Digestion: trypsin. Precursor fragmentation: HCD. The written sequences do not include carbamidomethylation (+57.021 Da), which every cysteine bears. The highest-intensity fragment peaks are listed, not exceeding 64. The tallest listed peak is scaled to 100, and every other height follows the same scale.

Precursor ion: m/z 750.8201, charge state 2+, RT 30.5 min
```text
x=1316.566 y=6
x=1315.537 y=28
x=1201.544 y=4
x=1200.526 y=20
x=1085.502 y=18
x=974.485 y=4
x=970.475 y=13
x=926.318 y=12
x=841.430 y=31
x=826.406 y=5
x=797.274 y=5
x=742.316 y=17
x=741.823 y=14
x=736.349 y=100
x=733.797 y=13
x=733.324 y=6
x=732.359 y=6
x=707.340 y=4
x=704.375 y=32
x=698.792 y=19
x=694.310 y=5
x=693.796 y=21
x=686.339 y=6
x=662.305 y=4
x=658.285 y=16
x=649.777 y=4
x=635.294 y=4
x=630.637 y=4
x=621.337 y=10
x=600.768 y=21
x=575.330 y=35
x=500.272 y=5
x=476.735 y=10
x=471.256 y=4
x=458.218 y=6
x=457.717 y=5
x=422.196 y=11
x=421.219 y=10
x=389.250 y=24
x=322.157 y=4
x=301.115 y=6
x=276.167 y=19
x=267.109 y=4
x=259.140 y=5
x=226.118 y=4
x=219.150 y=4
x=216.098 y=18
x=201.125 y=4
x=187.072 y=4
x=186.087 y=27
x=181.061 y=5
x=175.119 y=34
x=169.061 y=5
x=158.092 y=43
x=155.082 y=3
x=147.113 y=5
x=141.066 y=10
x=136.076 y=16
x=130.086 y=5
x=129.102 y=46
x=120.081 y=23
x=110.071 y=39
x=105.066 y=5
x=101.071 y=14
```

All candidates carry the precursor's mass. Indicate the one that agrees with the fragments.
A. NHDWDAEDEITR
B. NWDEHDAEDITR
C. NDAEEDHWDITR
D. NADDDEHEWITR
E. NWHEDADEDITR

(D)
The number of matched b and y ions is 4 for A, 8 for B, 7 for C, 17 for D and 6 for E.

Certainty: very high
Peak labels: [(110.071, "imm(H)"), (158.092, "a2"), (169.061, "b2-NH3"), (175.119, "y1"), (186.087, "b2"), (187.072, "internal-AD"), (259.140, "y2-NH3"), (267.109, "internal-EH"), (276.167, "y2"), (301.115, "b3"), (389.250, "y3"), (421.219, "y6 2+"), (476.735, "y7-H2O 2+"), (575.330, "y4"), (600.768, "y9 2+"), (649.777, "y10-NH3 2+"), (658.285, "y10 2+"), (693.796, "y11 2+"), (704.375, "y5"), (741.823, "parent-H2O 2+"), (742.316, "parent-NH3 2+"), (797.274, "b7"), (841.430, "y6"), (926.318, "b8"), (970.475, "y7"), (1085.502, "y8"), (1200.526, "y9")]